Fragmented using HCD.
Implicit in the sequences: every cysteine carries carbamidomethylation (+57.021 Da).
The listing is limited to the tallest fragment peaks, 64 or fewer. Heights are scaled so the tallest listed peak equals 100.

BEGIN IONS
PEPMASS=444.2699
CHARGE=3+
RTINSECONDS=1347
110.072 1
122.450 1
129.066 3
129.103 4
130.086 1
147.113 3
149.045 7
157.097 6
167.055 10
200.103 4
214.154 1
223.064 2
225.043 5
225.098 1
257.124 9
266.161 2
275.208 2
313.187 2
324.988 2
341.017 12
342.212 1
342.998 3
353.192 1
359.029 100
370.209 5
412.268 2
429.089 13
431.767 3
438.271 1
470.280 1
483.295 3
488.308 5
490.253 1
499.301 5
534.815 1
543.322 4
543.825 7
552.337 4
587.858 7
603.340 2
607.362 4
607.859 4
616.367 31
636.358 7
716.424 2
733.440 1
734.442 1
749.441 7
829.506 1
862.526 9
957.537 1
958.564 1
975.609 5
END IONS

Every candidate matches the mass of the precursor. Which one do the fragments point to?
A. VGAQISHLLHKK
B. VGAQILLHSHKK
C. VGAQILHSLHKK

Option B. b and y ions with a match: 11 for A, 14 for B and 12 for C.

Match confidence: 99%
Identified fragments:
110.072  imm H
129.103  a2
130.086  y1-NH3
147.113  y1
157.097  b2
257.124  int. GAQ
275.208  y2
313.187  int. AQI
353.192  int. SHK
370.209  int. GAQI
412.268  y3
431.767  y7++
438.271  p-H2O+++
488.308  y8++
490.253  int. HSHK
499.301  y4
543.825  y9-NH3++
552.337  y9++
587.858  y10++
607.362  y11-H2O++
607.859  y11-NH3++
616.367  y11++
636.358  y5
749.441  y6
862.526  y7
975.609  y8